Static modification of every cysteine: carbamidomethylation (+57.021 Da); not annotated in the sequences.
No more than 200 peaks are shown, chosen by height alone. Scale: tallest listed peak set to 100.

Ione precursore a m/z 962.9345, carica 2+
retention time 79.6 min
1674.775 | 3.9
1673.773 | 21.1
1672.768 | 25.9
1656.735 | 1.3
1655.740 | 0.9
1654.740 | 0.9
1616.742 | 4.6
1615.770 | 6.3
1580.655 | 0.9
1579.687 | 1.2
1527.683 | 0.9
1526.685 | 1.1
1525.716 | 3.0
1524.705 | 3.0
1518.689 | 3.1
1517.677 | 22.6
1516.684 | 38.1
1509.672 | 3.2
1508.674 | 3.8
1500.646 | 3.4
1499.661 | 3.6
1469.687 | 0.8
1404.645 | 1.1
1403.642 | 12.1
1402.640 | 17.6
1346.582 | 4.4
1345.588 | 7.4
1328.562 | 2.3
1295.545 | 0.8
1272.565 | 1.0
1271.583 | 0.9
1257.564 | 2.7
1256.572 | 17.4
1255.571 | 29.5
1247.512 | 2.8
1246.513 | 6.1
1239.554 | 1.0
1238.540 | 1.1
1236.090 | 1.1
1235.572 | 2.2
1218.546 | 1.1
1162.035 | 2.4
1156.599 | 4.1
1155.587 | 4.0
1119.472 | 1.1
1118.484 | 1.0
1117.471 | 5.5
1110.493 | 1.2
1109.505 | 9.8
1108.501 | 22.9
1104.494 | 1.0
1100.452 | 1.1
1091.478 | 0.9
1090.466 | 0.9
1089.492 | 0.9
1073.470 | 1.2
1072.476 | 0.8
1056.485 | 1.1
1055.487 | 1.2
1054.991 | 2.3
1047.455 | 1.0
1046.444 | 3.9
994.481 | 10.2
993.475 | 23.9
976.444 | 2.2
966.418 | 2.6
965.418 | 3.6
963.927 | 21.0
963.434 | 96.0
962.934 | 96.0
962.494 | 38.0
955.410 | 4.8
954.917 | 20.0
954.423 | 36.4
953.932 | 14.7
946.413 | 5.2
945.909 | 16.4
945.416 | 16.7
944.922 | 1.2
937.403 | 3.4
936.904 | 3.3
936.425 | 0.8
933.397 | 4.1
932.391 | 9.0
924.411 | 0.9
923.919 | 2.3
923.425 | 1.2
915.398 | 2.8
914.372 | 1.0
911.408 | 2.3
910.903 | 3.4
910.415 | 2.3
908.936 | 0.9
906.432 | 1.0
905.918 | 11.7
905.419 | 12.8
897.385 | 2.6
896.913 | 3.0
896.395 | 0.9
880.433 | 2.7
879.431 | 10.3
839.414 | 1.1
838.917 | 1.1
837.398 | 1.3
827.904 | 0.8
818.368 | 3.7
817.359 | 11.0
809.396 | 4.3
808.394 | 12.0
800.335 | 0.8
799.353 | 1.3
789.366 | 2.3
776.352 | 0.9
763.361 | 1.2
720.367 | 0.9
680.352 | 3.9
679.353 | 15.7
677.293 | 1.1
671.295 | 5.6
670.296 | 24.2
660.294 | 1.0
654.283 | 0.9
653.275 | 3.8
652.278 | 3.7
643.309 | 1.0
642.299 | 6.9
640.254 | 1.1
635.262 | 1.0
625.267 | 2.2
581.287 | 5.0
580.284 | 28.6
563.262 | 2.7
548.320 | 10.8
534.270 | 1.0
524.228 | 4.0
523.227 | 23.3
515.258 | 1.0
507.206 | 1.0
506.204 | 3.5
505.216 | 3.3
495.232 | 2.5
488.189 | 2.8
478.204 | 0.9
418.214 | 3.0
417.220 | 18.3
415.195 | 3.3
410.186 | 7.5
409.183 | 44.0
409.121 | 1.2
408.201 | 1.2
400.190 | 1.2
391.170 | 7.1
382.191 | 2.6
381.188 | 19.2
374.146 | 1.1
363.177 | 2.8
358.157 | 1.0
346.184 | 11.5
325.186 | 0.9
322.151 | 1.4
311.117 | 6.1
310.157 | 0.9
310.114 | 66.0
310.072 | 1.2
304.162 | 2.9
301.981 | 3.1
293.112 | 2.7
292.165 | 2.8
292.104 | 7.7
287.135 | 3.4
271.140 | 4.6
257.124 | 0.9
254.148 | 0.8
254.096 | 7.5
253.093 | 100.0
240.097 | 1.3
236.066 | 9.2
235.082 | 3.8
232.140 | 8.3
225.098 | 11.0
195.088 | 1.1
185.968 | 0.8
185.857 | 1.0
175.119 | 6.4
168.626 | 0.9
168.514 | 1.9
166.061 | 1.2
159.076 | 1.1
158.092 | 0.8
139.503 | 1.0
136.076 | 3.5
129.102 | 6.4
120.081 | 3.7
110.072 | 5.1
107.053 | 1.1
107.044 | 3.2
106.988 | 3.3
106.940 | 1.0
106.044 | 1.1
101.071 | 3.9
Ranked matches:
1. DHGVNFFDNAEVYANGR - almost certain
Mods: none
Theoretical neutral mass: 1923.8500 Da
Matched intensity: 80%
Species: Arabidopsis thaliana
Stretches of unproven order: none
Annotated peaks: 110.072 is Imm-H, 120.081 is Imm-F, 136.076 is Imm-Y, 158.092 is y1-NH3, 175.119 is y1, 195.088 is HG internal, 225.098 is a2, 232.140 is y2, 235.082 is b2-H2O, 253.093 is b2, 254.096 is b2 M+1, 271.140 is GVN internal, 292.104 is b3-H2O, 310.114 is b3, 311.117 is b3 M+1, 346.184 is y3, 381.188 is a4, 382.191 is a4 M+1, 391.170 is b4-H2O, 400.190 is y4-NH3, 408.201 is HGVN internal, 409.183 is b4, 410.186 is b4 M+1, 417.220 is y4, 495.232 is a5, 505.216 is b5-H2O, 506.204 is b5-NH3, 507.206 is b5-NH3 M+1, 523.227 is b5, 524.228 is b5 M+1, 563.262 is y5-NH3, 580.284 is y5, 581.287 is y5 M+1, 642.299 is a6, 652.278 is b6-H2O, 653.275 is b6-NH3, 654.283 is b6-NH3 M+1, 670.296 is b6, 671.295 is b6 M+1, 679.353 is y6, 680.352 is y6 M+1, 789.366 is a7, 799.353 is b7-H2O, 800.335 is b7-NH3, 808.394 is y7, 809.396 is y7 M+1, 817.359 is b7, 818.368 is b7 M+1, 879.431 is y8, 880.433 is y8 M+1, 896.913 is y16-NH3 2+, 905.419 is y16 2+, 905.918 is y16 2+ M+1, 914.372 is b8-H2O, 932.391 is b8, 933.397 is b8 M+1, 953.932 is p-H2O 2+, 954.423 is p-NH3 2+, 954.917 is p-NH3 2+ M+1, 955.410 is p-NH3 2+ M+2, 962.934 is p 2+, 963.434 is p 2+ M+1, 963.927 is p 2+ M+2, 976.444 is y9-NH3, 993.475 is y9, 994.481 is y9 M+1, 1091.478 is y10-NH3, 1100.452 is b10-NH3, 1108.501 is y10, 1109.505 is y10 M+1, 1117.471 is b10, 1118.484 is b10 M+1, 1238.540 is y11-NH3, 1246.513 is b11, 1247.512 is b11 M+1, 1255.571 is y11, 1256.572 is y11 M+1, 1328.562 is b12-NH3, 1345.588 is b12, 1346.582 is b12 M+1, 1402.640 is y12, 1403.642 is y12 M+1, 1404.645 is y12 M+2, 1499.661 is y13-NH3, 1516.684 is y13, 1517.677 is y13 M+1, 1518.689 is y13 M+2, 1579.687 is b14, 1672.768 is y15, 1673.773 is y15 M+1, 1674.775 is y15 M+2

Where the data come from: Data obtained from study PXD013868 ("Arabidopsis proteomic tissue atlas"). Sample organism: Arabidopsis thaliana. Sample details: strain: Columbia-0; genotype: wild type. The protein sample was treated with trypsin for digestion. Run on Q Exactive HF, fragmented with HCD.